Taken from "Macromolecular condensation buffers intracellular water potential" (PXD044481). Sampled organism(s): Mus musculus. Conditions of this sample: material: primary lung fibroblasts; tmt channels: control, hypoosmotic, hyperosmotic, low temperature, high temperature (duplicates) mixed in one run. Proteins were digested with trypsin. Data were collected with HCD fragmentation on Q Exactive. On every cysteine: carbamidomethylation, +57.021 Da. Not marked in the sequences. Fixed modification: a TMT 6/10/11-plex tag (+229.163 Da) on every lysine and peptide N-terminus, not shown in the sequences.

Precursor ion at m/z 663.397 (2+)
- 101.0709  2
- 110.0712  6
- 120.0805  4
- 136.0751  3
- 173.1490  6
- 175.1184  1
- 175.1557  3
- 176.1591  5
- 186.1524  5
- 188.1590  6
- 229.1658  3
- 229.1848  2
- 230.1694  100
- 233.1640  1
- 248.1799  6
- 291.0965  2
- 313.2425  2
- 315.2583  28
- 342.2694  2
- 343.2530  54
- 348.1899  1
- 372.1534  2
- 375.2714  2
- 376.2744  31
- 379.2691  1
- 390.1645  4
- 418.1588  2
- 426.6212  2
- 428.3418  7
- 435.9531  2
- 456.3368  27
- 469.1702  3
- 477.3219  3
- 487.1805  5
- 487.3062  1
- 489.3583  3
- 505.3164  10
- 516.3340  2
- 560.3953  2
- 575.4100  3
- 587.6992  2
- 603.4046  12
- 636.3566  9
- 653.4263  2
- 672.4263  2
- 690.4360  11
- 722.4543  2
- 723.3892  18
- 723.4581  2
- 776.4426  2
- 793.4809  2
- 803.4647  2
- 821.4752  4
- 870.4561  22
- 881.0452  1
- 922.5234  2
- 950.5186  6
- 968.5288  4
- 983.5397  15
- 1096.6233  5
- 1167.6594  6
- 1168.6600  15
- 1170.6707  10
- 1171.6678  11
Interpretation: LIFSMEK (firm)
PTMs: only the fixed ones | Formula: C56[13C]8H106N10[15N]2O15S | Calculated mass: 1324.7830 Da | Explained intensity: 72% | Backbone bonds with an ion: 6 of 6 | Protein match: Protein odr-4 homolog (Odr4, Q4PJX1) | Protein positions: 111-117 | Species: Mus musculus | Neutral mass: 1324.779 Da
Ion assignments:
m/z 120.08: immonium F
m/z 230.17: intact tag
m/z 315.26: a1
m/z 343.25: b1
m/z 348.19: internal-IFS
m/z 376.27: y1
m/z 428.34: a2
m/z 456.34: b2
m/z 487.31: y2-18
m/z 505.32: y2
m/z 575.41: a3
m/z 603.40: b3
m/z 636.36: y3
m/z 672.43: b4-18
m/z 690.44: b4
m/z 723.39: y4
m/z 793.48: a5
m/z 803.46: b5-18
m/z 821.48: b5
m/z 870.46: y5
m/z 922.52: a6
m/z 950.52: b6
m/z 983.54: y6